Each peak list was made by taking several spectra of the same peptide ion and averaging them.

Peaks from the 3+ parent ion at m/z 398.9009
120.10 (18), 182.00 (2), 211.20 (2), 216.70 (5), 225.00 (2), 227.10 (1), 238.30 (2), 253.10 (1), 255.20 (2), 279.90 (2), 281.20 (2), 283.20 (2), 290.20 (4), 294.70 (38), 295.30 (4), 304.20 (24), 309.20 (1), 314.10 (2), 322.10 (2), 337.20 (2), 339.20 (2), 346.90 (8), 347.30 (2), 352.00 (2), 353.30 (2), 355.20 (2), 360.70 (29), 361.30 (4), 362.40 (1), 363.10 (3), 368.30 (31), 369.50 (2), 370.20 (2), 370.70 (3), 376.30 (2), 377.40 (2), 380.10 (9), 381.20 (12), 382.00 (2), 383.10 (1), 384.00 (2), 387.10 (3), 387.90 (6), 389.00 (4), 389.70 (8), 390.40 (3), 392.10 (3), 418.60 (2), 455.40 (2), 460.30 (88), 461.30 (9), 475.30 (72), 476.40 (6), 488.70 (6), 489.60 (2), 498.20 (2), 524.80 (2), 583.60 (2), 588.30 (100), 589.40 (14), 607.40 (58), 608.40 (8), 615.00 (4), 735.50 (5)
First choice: KAFIFLDNVK, 99%
Calculated monoisotopic mass: 1193.6808 Da; Share of listed intensity explained: 78%; Cleavages seen: 3 of 9; Stretches of unproven order: K1-I4, D7-K10
Annotation:
120.10	F immonium
294.70	y5++
304.20	b5++
360.70	b6++
368.30	y6++
460.30	b4+
461.30	b4+ M+1
475.30	y4+
476.40	y4+ M+1
588.30	y5+
589.40	y5+ M+1
607.40	b5+
608.40	b5+ M+1
735.50	y6+

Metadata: Derived from Schizosaccharomyces pombe. Which fragmentation method? CID. Fragments were measured at unit resolution, so match them within 0.5 m/z.